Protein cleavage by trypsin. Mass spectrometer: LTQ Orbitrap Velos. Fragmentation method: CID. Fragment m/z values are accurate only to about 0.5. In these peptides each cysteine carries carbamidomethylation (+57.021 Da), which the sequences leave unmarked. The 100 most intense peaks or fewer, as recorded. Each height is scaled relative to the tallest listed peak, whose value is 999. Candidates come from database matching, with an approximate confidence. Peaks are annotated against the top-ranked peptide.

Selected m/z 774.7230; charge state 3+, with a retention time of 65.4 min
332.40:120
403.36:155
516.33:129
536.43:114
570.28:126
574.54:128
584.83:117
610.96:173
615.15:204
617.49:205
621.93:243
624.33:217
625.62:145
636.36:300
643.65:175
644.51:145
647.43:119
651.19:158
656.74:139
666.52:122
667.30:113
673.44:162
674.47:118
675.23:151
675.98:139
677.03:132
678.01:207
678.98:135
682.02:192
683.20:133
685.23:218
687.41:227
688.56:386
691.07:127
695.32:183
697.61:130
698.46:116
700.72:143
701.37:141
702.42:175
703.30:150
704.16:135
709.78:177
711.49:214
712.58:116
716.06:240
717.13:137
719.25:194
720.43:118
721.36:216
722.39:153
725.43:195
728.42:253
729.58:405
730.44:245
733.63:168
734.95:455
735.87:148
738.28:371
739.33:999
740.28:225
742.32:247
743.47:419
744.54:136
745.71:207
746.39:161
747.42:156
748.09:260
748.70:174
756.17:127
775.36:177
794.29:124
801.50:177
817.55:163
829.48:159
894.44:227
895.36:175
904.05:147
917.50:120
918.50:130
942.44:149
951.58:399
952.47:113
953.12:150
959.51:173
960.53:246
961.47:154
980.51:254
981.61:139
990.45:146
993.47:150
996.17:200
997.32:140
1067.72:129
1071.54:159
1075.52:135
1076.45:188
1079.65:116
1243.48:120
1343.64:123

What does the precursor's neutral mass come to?
It comes to 2321.147 Da, via (m/z − 1.00728) × 3.

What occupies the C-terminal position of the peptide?
That is lysine (K).

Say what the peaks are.
y3: 332.40
y4: 403.36
y5: 516.33
y6: 617.49
y12(2+): 624.33
y13(2+): 682.02
y7: 688.56
b6-H2O: 701.37
b6: 719.25
b6 iso1: 720.43
y14-H2O(2+): 729.58
y14(2+): 738.28
y8: 817.55
b16(2+): 904.05
b17-H2O(2+): 951.58
b8 or b17(2+): 960.53
y9: 980.51
y9 iso1: 981.61
b9: 1075.52
y10: 1079.65
b11: 1243.48

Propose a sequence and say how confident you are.
EGQQLYQIDPAVYEATLANAK, probability 99%